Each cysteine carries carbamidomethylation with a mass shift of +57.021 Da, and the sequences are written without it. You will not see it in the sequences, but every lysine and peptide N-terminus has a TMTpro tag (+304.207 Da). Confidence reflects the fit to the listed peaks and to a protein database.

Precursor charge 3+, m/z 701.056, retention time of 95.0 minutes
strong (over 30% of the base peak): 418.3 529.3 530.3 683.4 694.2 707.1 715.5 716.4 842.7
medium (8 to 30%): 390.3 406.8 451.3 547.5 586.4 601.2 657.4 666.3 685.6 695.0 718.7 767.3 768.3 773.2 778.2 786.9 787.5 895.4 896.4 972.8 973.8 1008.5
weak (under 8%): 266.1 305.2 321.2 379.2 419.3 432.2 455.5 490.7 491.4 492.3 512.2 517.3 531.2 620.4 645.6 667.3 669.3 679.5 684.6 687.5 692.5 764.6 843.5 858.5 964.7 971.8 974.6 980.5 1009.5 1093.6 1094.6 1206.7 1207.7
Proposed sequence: LPAEPPALLQTHPPCR
Certainty: 99%
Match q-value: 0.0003 | Protein match: A-kinase anchor protein 1, mitochondrial (AKAP1, Q92667) | Species: Homo sapiens | Measured neutral mass: 2100.146 Da | Residues the ladder does not order: P2-A3, P6-A7, P14-R16
Ion assignments: y3 at 432.2, y4 at 529.3, y5 at 666.3, y6 at 767.3, y7 at 895.4, y8 at 1008.5, y12 2+ at 694.2, y15 2+ at 842.7, b1 at 418.3, b3 at 586.4, b4 at 715.5, b5 2+ at 406.8, b7 at 980.5, b8 at 1093.6, b8 2+ at 547.5, b9 at 1206.7, b11 2+ at 718.7, b12 2+ at 786.9, y4-NH3 at 512.2, b12-H2O 2+ at 778.2, a1 at 390.3, b1 isotope at 419.3, y4 isotope at 530.3, y5 isotope at 667.3, b4 isotope at 716.4, y6 isotope at 768.3, y7 isotope at 896.4, b8 isotope at 1094.6

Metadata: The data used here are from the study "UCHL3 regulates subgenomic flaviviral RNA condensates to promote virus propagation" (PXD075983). The sample analysed here came from Homo sapiens. The study asks which host proteins associate with Zika virus subgenomic flaviviral RNA (sfRNA) during infection. HEK293 cells expressing a BoxB-tagged sfRNA or a control RNA motif together with the BASU biotin ligase were infected with Zika virus or mock-infected, and biotinylated proteins were captured on streptavidin and quantified by isobaric-labelled LC-MS/MS. The sample: strain: HEK293; material: streptavidin pulldown of cell lysate; extract: biotinylated proteins (BASU proximity labelling, streptavidin enrichment); mixed conditions: ZIKV sfRNA-BoxB or control RNA motif, Zika virus or mock infection. Proteolysis was carried out with trypsin. These are CID spectra acquired on Q Exactive HF. Fragment masses are of low resolution, good to about 0.5 m/z.